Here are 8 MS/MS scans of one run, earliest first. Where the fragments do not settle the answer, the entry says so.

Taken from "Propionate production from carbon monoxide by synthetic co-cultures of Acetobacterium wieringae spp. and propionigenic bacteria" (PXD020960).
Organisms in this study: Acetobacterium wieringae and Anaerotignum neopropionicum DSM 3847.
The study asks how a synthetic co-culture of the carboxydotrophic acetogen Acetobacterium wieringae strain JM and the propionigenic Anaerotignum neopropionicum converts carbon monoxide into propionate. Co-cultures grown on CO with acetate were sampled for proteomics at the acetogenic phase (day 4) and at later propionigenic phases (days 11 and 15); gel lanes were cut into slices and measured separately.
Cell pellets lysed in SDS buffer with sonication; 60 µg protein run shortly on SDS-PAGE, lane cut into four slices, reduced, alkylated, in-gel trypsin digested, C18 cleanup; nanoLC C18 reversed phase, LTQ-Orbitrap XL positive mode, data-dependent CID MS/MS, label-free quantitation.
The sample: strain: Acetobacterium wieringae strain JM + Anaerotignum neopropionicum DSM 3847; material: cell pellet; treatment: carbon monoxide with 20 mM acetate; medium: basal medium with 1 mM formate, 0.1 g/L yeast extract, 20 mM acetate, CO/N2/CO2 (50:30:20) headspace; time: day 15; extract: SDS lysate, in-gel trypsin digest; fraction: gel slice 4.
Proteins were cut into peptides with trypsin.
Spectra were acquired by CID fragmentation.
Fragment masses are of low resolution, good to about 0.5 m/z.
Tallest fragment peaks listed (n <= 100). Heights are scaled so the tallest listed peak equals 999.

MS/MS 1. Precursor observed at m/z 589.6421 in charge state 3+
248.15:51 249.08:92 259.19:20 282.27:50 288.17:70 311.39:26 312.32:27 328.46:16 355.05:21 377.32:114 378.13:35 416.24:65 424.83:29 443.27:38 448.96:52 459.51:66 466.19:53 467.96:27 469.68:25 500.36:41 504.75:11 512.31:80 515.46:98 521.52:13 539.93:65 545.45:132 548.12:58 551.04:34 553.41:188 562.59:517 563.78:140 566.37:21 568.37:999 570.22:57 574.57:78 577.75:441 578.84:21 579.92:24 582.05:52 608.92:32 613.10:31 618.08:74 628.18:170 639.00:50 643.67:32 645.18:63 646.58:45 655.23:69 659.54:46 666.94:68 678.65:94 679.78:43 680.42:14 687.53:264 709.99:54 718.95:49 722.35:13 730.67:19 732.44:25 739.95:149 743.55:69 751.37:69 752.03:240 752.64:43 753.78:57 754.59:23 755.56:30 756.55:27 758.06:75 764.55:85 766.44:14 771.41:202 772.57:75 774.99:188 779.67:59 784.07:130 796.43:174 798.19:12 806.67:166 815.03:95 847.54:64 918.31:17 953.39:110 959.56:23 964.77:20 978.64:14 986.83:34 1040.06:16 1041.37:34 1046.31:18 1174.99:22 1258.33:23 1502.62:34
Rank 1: unknown

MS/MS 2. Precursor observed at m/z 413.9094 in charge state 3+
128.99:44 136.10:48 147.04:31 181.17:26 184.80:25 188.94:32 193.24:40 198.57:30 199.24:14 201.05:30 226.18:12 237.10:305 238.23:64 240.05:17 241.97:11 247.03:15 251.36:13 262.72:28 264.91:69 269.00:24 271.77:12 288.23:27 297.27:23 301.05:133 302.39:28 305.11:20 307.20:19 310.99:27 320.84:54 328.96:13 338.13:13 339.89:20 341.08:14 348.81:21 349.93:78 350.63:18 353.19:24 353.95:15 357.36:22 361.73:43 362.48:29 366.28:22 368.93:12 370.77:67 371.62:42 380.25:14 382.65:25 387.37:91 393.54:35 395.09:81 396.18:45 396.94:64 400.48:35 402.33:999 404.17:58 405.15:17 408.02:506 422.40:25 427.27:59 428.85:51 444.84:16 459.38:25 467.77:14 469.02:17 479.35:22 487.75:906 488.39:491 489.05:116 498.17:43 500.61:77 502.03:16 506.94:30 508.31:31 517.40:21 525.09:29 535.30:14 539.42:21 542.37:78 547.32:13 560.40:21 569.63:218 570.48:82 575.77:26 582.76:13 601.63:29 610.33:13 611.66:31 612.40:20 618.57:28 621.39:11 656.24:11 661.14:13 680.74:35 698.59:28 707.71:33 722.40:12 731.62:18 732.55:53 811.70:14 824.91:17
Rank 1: QREQPTLVIR - unlikely
Identified fragments: {"y2": 288.23, "y3": 387.37, "y5": 601.63, "y5 2+": 301.05, "y6": 698.59, "b4": 542.37, "parent-H2O 3+": 408.02}

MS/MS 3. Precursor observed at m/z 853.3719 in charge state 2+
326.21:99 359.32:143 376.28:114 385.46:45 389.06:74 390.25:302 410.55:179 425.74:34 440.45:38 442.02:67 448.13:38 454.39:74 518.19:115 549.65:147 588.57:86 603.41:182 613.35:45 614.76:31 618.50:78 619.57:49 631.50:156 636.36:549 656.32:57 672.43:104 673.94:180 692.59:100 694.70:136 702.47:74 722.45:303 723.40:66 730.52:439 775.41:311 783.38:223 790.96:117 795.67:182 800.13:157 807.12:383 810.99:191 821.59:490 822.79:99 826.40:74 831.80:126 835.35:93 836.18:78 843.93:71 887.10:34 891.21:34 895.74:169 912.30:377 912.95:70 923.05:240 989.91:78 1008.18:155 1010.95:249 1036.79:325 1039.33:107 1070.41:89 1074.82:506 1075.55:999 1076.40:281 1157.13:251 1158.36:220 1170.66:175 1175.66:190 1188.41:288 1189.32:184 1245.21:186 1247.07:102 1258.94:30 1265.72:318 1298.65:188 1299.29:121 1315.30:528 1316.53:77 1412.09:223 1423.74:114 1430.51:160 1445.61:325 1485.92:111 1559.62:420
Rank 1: M[Oxidation]IEQIYEM[Oxidation]STGDEK - confident
Molecular formula: C70H112N16O29S2
Identified fragments: {"y4": 448.13, "y6": 636.36, "y7": 783.38, "y8": 912.30, "y9": 1075.55, "y10": 1188.41, "y12": 1445.61, "b3": 390.25, "b4": 518.19, "b5": 631.50, "b8": 1070.41, "b12": 1430.51, "b13": 1559.62, "b5-H2O": 613.35, "a5": 603.41, "y11-H2O or b11-NH3": 1298.65, "y9 isotope": 1076.40, "y10 isotope": 1189.32}

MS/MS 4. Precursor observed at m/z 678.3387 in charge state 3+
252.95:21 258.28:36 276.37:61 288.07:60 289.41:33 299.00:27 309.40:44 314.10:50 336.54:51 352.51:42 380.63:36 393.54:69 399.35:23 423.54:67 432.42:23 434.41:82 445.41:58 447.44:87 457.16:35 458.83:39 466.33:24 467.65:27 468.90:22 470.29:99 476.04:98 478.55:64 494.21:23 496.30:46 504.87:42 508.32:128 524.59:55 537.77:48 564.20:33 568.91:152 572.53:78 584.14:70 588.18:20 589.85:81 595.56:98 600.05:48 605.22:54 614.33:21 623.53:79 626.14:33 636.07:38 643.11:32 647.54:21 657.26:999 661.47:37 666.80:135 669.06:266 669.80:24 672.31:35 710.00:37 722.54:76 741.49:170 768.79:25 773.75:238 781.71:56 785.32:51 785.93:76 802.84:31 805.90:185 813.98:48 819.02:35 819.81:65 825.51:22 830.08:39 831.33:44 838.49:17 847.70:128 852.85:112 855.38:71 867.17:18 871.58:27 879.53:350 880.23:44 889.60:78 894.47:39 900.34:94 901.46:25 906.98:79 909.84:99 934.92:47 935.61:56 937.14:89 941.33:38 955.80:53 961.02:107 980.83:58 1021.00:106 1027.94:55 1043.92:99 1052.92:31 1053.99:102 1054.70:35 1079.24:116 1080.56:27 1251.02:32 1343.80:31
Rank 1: M[Oxidation]KFEAPM[Oxidation]LVVNDINHSR - probable
Molecular formula: C87H141N25O27S2
Identified fragments: {"y3": 399.35, "y6": 741.49, "y7": 855.38, "y11 2+": 657.26, "y14 2+": 805.90, "y15 2+": 879.53, "b2": 276.37, "b7 2+": 434.41, "b10 2+": 589.85}

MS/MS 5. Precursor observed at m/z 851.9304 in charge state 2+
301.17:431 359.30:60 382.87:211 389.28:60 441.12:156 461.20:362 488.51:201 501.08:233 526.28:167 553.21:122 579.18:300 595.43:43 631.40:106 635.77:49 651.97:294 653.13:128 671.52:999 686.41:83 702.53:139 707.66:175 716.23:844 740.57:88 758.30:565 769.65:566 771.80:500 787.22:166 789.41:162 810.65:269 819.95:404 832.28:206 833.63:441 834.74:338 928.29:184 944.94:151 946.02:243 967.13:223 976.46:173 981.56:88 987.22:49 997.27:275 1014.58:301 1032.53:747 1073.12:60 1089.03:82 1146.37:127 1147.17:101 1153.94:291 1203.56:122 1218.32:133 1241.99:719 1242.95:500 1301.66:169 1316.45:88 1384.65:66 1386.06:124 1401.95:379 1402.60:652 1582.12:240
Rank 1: SANVELLM[Oxidation]ASPLC[Carbamidomethyl]PGK - probable
Molecular formula: C72H123N19O24S2
Identified fragments: {"y3": 301.17, "y4": 461.20, "y6": 671.52, "y7": 758.30, "y9": 976.46, "y13 2+": 716.23, "b5": 501.08, "b10": 1032.53, "b13": 1402.60, "b9-NH3": 928.29, "b13-H2O": 1384.65}

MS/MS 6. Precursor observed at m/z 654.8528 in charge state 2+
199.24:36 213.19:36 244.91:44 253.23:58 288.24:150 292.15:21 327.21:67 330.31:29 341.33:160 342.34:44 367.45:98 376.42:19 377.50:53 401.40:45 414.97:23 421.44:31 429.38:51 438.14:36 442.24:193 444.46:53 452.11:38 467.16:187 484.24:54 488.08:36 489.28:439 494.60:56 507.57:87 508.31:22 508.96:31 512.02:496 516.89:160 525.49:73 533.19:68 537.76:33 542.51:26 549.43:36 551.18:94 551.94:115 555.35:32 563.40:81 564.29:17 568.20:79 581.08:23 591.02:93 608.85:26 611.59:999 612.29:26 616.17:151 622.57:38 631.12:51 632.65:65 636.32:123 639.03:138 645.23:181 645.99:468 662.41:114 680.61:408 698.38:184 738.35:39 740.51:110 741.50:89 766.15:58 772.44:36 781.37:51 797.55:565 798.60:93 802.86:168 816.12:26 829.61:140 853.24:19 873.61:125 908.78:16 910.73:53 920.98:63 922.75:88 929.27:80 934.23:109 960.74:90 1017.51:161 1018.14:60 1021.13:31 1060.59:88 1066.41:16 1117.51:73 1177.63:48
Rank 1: AGYGYGEPIILR - confident
Molecular formula: C61H93N15O17
Identified fragments: {"y2": 288.24, "y3": 401.40, "y5": 611.59, "y6": 740.51, "y7": 797.55, "y8": 960.74, "y9": 1017.51, "y10 2+": 591.02, "b3": 292.15, "b5": 512.02, "b7": 698.38, "b6-H2O": 551.18, "a5": 484.24, "parent-H2O 2+": 645.99, "y7 isotope": 798.60}

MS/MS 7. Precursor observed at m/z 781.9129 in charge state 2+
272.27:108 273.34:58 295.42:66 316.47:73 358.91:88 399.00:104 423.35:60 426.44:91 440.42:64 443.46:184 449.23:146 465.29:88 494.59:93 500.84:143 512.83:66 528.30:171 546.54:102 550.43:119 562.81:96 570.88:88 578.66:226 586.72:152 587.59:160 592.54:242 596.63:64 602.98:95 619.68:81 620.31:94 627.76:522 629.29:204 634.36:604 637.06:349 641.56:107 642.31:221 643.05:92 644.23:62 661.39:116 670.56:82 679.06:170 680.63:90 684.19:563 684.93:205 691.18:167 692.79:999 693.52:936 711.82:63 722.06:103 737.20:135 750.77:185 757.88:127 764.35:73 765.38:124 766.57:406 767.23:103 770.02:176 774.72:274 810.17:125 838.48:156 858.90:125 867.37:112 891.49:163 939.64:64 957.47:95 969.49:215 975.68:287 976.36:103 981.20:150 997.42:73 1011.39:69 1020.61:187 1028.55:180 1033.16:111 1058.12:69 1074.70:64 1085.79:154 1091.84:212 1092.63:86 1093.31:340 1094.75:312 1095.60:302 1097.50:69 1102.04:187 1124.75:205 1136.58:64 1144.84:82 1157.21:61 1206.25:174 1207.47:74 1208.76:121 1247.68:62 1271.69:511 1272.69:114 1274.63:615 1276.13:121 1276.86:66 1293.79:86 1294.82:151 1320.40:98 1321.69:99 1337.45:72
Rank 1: no confident match

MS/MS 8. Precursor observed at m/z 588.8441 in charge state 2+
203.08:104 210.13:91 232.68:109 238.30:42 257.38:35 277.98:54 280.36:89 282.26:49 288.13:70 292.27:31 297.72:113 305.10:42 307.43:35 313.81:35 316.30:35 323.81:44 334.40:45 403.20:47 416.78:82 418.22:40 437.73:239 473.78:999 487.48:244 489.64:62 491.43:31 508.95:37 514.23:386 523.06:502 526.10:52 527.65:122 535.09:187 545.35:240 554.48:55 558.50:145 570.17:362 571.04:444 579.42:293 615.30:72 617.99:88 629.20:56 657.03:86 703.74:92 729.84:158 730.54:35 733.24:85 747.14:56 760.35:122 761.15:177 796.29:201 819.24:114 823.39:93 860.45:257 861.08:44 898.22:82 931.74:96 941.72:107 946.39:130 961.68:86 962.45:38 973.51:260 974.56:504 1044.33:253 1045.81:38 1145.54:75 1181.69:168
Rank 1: not identified